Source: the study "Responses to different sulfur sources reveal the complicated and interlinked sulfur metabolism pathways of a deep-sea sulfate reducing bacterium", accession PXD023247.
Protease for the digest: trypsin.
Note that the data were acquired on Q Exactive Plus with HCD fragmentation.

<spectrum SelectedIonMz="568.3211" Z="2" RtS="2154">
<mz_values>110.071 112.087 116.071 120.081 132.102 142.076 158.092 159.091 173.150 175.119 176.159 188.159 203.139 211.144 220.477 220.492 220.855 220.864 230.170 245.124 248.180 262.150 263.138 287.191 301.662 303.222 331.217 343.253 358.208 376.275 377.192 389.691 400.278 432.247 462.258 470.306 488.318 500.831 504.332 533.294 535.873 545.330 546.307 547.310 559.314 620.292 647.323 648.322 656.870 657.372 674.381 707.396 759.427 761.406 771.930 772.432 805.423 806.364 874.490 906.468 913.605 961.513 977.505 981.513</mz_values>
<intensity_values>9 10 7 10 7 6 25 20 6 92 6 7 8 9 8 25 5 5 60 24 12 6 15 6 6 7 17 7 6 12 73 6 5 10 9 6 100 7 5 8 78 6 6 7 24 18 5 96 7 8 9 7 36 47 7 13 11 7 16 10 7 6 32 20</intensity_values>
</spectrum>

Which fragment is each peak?
imm(R-NH3): 112.087
y1-NH3: 158.092
y1: 175.119
whole tag: 230.170
y2-NH3: 245.124
y2: 262.150
a1: 303.222
b1: 331.217
y3-NH3: 358.208
b2: 462.258
y4-H2O: 470.306
y4: 488.318
b3: 533.294
p-H2O 2+: 559.314
b4: 648.322
y6: 674.381
b5: 761.406
y7: 805.423
b6: 874.490
b7: 961.513

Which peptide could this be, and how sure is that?
(+229.16)-TMADLLSR
Confidence in the match: 99%

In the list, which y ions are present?
y1, y2, y4, y6 and y7.

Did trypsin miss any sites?
It has none.

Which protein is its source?
Tetratricopeptide repeat protein (E8L03_04460, A0ABX6NC98), residues 225 to 232 (not unique: other genes encoding it, 1).

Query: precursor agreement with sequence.
theoretical_mz=568.3208; error=+0.6 ppm.